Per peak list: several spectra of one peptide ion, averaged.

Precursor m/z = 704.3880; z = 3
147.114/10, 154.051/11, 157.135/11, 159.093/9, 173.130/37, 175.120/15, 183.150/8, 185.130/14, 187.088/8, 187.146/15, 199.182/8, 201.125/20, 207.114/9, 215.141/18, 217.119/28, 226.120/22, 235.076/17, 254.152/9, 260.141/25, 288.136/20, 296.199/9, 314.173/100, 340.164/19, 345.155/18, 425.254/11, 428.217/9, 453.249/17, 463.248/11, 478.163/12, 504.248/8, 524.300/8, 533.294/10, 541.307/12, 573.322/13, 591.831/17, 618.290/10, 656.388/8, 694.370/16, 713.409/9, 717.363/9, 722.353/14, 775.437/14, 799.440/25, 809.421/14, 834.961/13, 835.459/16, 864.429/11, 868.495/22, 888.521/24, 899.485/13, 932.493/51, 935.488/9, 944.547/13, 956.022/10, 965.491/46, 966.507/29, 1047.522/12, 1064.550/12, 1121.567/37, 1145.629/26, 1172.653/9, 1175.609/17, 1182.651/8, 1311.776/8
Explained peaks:
147.114  y1
1311.776  y12
656.388  y12++
713.409  y13++
834.961  y15++
899.485  y16++
956.022  y17++
201.125  b2
296.199  b3-H2O
173.130  a2
159.093  imm(W)
835.459  y15++ isotope
Leading candidate: VTIEGWNGPVEIDQIKGKK 90%
Modified residues: none | Theoretical neutral mass: 2110.1423 Da | Matched intensity: 15% | Order not fixed by the main ion series: V1-T2, G5-W6, G8-K18

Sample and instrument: The biological material was derived from Escherichia coli. Fragmented by HCD.